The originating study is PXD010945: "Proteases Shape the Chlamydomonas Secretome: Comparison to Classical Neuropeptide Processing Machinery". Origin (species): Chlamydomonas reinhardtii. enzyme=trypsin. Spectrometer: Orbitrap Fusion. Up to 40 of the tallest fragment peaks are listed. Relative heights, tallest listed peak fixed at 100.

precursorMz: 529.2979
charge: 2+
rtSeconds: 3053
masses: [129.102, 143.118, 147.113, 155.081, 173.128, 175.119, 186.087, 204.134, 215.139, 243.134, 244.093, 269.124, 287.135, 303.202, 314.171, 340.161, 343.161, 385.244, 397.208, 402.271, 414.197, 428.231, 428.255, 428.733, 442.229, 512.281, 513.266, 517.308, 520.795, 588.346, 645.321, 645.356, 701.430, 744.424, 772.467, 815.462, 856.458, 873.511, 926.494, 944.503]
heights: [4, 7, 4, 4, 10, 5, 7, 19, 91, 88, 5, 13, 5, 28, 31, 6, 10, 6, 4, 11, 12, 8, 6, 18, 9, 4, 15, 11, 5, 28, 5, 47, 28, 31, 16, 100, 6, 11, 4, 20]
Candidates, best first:
1. LEAVDGAVVGK (prob. 99%)
Error: -0.3 ppm
Explained intensity: 67%
Bond coverage: 8 of 10
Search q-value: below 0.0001
Observed mass: 1056.581 Da
Ions assigned:
y9	815.462
a2	215.139
b2	243.134
y7	645.356
b3	314.171
y8	744.424
y3	303.202
y10	944.503
y2	204.134
y4	402.271
internal AVDG	343.161
y4-NH3	385.244
internal DGA	244.093
y1	147.113
y1-H2O	129.102
y10-H2O	926.494